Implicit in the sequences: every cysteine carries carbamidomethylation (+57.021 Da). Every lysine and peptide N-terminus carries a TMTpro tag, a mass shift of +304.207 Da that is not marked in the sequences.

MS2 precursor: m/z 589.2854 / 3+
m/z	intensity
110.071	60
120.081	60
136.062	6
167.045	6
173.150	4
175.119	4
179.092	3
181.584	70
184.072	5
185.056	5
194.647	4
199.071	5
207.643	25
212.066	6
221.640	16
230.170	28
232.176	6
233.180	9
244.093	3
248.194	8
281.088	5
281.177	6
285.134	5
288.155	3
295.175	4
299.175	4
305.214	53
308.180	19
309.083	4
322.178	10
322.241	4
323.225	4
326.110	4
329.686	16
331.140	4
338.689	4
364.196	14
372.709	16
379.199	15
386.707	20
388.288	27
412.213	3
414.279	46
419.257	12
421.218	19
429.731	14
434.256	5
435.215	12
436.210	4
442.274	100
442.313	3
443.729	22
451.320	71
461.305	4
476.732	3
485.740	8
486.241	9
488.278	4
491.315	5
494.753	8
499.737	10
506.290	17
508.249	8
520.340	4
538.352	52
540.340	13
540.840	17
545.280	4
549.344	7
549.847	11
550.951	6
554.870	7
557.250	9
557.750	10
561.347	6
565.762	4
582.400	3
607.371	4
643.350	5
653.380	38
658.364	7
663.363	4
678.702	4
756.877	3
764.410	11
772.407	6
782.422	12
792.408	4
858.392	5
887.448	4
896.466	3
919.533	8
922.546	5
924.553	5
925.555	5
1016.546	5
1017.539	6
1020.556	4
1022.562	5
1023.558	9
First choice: HFS(+79.97)NNEDSK
Reliability: near certain, 99%
Modifications: phosphorylation on S3; Molecular formula: C60[13C]14H115N16[15N]4O27P; Monoisotopic mass: 1764.8329 Da; Precursor mass error: +0.8 ppm; Matched intensity: 49%; Protein match: Proteasome activator 28 subunit beta, putative (PF3D7_0907700, Q8I374); Location: 111-119
Fragment annotation: imm H (110.071); imm F (120.081); b1++ (221.640); internal NE (244.093); b2++ (295.175); cleaved tag (305.214); b3-H3PO4++ (329.686); b4-H3PO4++ (386.707); a1 (414.279); b1 (442.274); b5-H3PO4++ (443.729); y1 (451.320); b6-H3PO4++ (508.249); y2-H2O (520.340); y2 (538.352); a2 (561.347); b7-H3PO4++ (565.762); y3 (653.380); b3-H3PO4 (658.364); y4-H2O (764.410); b4-H3PO4 (772.407); y4 (782.422); y5 (896.466)

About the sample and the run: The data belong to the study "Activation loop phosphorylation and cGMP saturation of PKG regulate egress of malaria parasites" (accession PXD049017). Organism(s): Plasmodium falciparum 3D7. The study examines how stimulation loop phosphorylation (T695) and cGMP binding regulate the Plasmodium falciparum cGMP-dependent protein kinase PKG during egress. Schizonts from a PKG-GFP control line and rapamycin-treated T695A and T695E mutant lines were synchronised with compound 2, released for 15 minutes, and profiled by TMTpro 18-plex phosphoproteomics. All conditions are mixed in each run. Sample conditions: strain: 3D7; material: schizonts; treatment: compound 2 for 2 h then washout for 15 min; extract: phosphopeptides (SMOAC TiO2 and Fe-NTA), high pH reversed-phase fraction; tmt mix: PKG-GFP control, pkg T695A and pkg T695E lines (rapamycin treated), 3 biological x 2 technical replicates; fraction: 4. Cleaved with trypsin. Instrument and fragmentation method: Orbitrap Eclipse, HCD.